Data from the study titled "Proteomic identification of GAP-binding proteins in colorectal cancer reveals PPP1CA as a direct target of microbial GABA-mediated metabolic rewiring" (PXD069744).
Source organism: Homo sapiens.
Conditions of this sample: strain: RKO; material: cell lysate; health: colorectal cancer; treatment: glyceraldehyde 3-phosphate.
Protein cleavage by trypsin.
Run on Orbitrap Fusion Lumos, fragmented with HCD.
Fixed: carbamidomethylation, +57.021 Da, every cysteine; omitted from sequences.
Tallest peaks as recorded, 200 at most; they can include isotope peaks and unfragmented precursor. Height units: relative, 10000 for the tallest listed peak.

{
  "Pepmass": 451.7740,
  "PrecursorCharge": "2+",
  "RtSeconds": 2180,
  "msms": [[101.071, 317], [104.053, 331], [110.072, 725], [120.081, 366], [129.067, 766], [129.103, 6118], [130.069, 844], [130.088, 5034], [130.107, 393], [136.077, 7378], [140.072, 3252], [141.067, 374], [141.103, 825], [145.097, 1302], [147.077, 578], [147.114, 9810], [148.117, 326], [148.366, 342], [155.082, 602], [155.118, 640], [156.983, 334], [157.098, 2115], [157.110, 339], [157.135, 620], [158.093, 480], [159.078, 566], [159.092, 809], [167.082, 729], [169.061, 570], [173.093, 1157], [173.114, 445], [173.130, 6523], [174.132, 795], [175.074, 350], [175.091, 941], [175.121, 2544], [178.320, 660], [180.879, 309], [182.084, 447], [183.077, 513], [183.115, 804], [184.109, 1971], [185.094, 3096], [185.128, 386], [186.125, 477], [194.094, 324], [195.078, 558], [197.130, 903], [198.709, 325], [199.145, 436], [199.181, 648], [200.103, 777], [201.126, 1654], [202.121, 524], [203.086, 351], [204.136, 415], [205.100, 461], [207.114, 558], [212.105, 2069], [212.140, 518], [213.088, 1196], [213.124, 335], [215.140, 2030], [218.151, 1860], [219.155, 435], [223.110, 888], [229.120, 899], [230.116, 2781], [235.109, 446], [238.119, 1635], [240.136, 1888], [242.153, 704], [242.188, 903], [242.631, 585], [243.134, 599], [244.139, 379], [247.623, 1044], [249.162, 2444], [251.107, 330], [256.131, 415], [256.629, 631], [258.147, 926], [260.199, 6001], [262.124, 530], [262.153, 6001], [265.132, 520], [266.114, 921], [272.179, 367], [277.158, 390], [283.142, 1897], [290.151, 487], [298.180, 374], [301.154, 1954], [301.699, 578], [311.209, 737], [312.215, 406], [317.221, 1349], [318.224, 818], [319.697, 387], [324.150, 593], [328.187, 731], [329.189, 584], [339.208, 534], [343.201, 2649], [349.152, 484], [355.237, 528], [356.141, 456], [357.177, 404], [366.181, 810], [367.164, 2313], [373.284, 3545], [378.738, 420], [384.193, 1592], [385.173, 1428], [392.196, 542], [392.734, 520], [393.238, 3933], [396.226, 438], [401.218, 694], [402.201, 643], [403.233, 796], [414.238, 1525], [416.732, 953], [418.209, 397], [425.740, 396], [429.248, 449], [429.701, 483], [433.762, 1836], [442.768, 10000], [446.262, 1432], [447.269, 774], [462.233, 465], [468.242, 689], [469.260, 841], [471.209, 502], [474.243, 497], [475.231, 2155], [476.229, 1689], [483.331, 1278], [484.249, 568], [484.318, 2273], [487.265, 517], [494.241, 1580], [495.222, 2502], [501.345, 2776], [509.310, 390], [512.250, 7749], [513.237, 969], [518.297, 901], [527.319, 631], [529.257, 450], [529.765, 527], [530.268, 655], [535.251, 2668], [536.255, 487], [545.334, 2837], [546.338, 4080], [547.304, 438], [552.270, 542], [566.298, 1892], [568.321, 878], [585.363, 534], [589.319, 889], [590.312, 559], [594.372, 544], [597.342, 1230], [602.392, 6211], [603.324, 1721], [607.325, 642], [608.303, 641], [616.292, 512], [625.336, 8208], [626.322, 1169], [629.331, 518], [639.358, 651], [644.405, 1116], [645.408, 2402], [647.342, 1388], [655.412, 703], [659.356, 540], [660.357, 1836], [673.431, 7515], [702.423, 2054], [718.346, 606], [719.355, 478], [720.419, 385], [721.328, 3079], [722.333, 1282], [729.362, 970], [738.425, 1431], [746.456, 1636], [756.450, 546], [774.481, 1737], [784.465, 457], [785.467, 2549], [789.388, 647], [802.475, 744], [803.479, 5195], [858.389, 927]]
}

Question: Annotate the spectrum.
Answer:
147.11 y1
260.20 y2
373.28 y3
501.35 y4
602.39 y5
301.70 y5++
673.43 y6
774.48 y7
230.12 b2
301.15 b3
402.20 b4
129.10 y1-H2O
130.09 y1-NH3
242.19 y2-H2O
483.33 y4-H2O
484.32 y4-NH3
585.36 y5-NH3
378.74 y7-H2O++
212.11 b2-H2O
213.09 b2-NH3
283.14 b3-H2O
384.19 b4-H2O
385.17 b4-NH3
512.25 b5-H2O
513.24 b5-NH3
625.34 b6-H2O
626.32 b6-NH3
738.43 b7-H2O
101.07 a1
202.12 a2
442.77 prec-H2O++
343.20 internal TQL
355.24 internal QLL
414.24 internal ATQL
130.11 y1-H2O 13C
148.12 y1 13C

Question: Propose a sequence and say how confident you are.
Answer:
  QTATQLLK | 99%

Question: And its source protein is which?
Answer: Large ribosomal subunit protein eL8 (RPL7A, P62424), residues 90 to 97.

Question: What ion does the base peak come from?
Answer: The signal at m/z 442.768 is annotated prec-H2O++: the whole peptide after loss of water.

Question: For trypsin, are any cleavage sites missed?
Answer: Missed cleavages: none.